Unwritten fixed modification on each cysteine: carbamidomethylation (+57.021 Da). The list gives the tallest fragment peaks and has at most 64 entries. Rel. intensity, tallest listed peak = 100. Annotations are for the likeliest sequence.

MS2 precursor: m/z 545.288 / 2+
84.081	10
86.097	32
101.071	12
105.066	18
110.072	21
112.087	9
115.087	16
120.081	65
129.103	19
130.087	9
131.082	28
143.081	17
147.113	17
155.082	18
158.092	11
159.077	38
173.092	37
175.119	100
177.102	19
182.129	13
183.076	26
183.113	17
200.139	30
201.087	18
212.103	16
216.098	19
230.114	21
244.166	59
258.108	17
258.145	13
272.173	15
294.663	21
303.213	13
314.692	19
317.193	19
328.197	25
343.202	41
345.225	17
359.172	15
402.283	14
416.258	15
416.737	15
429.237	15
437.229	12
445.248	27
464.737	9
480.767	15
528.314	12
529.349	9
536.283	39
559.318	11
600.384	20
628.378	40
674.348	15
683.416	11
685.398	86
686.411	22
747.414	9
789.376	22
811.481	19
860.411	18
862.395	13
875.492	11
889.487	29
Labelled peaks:
| m/z | ion |
|---|---|
| 84.081 | imm K-NH3 |
| 112.087 | imm R-NH3 |
| 120.081 | imm F |
| 155.082 | int(GP) |
| 158.092 | y1-NH3 |
| 173.092 | a2 |
| 175.119 | y1 |
| 183.076 | b2-H2O |
| 201.087 | b2 |
| 230.114 | a3 |
| 258.108 | b3 |
| 303.213 | y2 |
| 314.692 | y5²⁺ |
| 343.202 | y6²⁺ |
| 359.172 | int(GFGP) |
| 402.283 | y3 |
| 416.737 | y7²⁺ |
| 445.248 | y8²⁺ |
| 480.767 | y9²⁺ |
| 536.283 | p-H2O²⁺ |
| 628.378 | y5 |
| 685.398 | y6 |
| 889.487 | y8 |
Call: EAGFGPEVKR
Confidence: confident
Lower-ranked matches: none
Modified residues: none | Elemental formula: C48H76N14O15 | Theoretical neutral mass: 1088.5615 Da | Explained intensity: 48% | Bonds covered: 8 of 9 | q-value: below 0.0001 | Protein: Glutamyl-tRNA(Gln) amidotransferase subunit A (gatA, Q0RDI2) | Protein's organism: Frankia alni | Precursor neutral mass: 1088.561 Da | Residues whose order the peaks leave open: P6-E7
Apparently also in the isolation window: SAAADDAELAR (2+, m/z 545.26): b2 159.077, y5 559.318, y6 674.348, y7 789.376, y8 860.411

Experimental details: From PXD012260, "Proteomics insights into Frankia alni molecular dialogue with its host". Sampled organism(s): Frankia alni ACN14a. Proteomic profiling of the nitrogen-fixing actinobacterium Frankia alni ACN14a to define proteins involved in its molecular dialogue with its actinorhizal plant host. Sample details: strain: ACN14a. The peptides come from proteins digested with trypsin. Instrument for these spectra: Q Exactive.